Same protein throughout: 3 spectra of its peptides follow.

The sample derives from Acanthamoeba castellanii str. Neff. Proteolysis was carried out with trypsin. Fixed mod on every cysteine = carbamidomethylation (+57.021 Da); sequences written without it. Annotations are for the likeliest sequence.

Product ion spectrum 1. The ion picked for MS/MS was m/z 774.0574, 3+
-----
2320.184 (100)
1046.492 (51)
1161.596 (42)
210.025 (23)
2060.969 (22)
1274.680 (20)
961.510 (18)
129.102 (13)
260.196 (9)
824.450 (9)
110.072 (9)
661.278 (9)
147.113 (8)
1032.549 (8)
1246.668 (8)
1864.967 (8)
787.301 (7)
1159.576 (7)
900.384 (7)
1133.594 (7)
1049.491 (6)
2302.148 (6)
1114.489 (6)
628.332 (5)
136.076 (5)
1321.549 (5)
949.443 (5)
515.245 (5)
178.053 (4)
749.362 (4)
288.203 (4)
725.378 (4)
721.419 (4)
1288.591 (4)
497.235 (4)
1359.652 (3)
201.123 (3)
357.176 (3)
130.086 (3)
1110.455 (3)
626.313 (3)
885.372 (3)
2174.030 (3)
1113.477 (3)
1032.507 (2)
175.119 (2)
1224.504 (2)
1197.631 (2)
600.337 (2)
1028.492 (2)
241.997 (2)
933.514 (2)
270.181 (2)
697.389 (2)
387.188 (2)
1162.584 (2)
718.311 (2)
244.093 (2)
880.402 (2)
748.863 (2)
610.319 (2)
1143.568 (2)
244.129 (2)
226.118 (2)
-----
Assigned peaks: 147.11 y1, 260.20 y2, 949.44 y8, 1046.49 y9, 1159.58 y10, 1359.65 y12, 748.86 y13²⁺, 1864.97 y17, 626.31 b6, 725.38 b7, 824.45 b8, 961.51 b9, 1032.55 b10, 1161.60 b11, 1274.68 b12, 2060.97 b19, 2174.03 b20, 129.10 y1-H2O, 130.09 y1-NH3, 600.34 y5-H2O, 1028.49 y9-H2O, 515.25 y9-NH3²⁺, 1143.57 b11-H2O, 697.39 a7, 933.51 a9, 1133.59 a11, 244.13 internal-DK, 270.18 internal-GLV, 110.07 imm. H
Best candidate: [Gln->pyro-Glu]-QTDKGLVVHAELPGCNKDDIK
Chance of being right: 99%

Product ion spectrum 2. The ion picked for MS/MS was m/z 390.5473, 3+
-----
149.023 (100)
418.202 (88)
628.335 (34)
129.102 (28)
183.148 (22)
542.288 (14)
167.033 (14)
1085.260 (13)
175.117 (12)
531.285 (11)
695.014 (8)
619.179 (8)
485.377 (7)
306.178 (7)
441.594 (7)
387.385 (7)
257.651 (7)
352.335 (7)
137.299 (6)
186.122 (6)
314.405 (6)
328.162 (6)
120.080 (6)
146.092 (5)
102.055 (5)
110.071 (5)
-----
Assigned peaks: 175.12 y1, 418.20 y4, 531.29 y5, 628.34 y6, 186.12 b2, 542.29 b5, 102.06 imm. E
Best candidate: GKEQVPIGGER
Chance of being right: 99%

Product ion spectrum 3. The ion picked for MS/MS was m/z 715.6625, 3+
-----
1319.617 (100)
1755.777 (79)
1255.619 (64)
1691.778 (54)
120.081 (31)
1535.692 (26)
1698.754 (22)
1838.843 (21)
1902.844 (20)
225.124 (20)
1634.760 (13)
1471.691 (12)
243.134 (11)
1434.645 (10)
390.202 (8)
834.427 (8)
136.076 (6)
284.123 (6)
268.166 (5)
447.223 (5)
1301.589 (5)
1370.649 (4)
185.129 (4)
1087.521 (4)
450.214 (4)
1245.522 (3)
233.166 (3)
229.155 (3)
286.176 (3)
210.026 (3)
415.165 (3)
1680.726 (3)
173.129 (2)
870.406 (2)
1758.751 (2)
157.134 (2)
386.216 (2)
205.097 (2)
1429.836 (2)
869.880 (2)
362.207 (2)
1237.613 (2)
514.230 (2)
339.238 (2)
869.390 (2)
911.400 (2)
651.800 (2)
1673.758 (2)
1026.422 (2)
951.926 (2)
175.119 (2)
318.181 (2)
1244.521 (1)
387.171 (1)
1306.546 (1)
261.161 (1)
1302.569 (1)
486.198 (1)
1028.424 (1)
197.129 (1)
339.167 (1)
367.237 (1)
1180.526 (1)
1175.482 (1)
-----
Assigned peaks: 175.12 y1, 450.21 y3, 834.43 y6, 1319.62 y10, 1434.65 y11, 1535.69 y12, 1698.75 y13, 1755.78 y14, 1902.84 y15, 951.93 y15²⁺, 243.13 b2, 390.20 b3, 447.22 b4, 386.22 y3-CH4SO, 1255.62 y10-CH4SO, 651.80 y10-NH3²⁺, 1370.65 y11-CH4SO, 1471.69 y12-CH4SO, 1634.76 y13-CH4SO, 1691.78 y14-CH4SO, 869.39 y14-H2O²⁺, 869.88 y14-NH3²⁺, 1838.84 y15-CH4SO, 225.12 b2-H2O, 362.21 a3, 205.10 internal-FG, 233.17 internal-LF-CO, 261.16 internal-LF, 318.18 internal-LFG, 486.20 internal-DPWS, 120.08 imm. F, 136.08 imm. Y
Best candidate: [Acetyl]-SLFGYTDPWSDLRDM[Oxidation]QR
Chance of being right: 99%

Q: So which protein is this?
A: Hsp20/alpha crystallin superfamily protein (ACA1_390590, L8GQ10).

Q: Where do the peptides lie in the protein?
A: SLFGYTDPWSDLRDMQR (2-18), QTDKGLVVHAELPGCNKDDIK (80-100), GKEQVPIGGER (201-211).

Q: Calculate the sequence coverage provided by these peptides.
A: 49 of 214 residues, which is 23%.